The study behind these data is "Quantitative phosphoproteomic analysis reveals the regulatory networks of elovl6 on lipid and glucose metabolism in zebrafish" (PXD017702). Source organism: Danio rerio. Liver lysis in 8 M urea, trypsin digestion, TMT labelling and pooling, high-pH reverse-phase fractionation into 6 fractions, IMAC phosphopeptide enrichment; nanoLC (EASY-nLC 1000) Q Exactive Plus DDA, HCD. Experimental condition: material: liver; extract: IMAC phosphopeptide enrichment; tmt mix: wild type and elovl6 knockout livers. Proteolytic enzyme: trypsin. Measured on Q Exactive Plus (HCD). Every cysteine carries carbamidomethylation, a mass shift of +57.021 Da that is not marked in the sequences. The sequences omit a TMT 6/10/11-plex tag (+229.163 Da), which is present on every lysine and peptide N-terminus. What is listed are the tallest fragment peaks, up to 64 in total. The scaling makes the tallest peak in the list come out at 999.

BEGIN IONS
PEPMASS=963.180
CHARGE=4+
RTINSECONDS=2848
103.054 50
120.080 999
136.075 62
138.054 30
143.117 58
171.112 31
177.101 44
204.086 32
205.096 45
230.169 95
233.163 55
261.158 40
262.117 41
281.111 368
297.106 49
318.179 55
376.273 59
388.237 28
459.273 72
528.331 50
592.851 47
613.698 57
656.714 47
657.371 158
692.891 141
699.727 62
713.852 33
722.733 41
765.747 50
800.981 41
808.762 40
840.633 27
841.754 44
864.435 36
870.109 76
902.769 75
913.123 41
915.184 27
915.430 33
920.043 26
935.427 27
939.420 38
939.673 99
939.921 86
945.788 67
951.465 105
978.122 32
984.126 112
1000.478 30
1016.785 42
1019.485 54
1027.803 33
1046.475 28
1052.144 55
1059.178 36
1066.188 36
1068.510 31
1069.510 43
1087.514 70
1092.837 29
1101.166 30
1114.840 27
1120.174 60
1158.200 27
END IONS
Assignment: SAAPAAKEEAPKEES[Phospho]EES[Phospho]DEDM[Oxidation]GFGLFD, probability 90%
Modifications: phosphorylation on S15, phosphorylation on S18 and oxidation on M22; Chemical formula: C150[13C]12H250N33[15N]3O65P2S; Calculated monoisotopic mass: 3848.6873 Da; Intensity explained: 57%; Cleavages seen: 12 of 27; Taxon: Danio rerio; Measured neutral mass: 3848.691 Da; Order not shown by the fragments: S1-A2, P4-K7, P11-K12, S15-D19, E20-D21, M22-L26, F27-D28
Fragment assignments:
| m/z | ion |
|---|---|
| 281.111 | y2 |
| 388.237 | b2 |
| 459.273 | b3 |
| 528.331 | b7(2+) |
| 592.851 | b8(2+) |
| 657.371 | b9(2+) |
| 692.891 | b10(2+) |
| 920.043 | b12(2+) |
| 613.698 | b12(3+) |
| 656.714 | b13(3+) |
| 699.727 | b14(3+) |
| 935.427 | b19(3+) |
| 1016.785 | b21(3+) |
| 143.117 | int GL-CO |
| 171.112 | int GL |
| 177.101 | int GF-CO |
| 205.096 | int GF |
| 233.163 | int LF-CO |
| 261.158 | int LF |
| 262.117 | int GFG |
| 318.179 | int FGL |
| 120.080 | Imm-F |
| 230.169 | cleaved tag |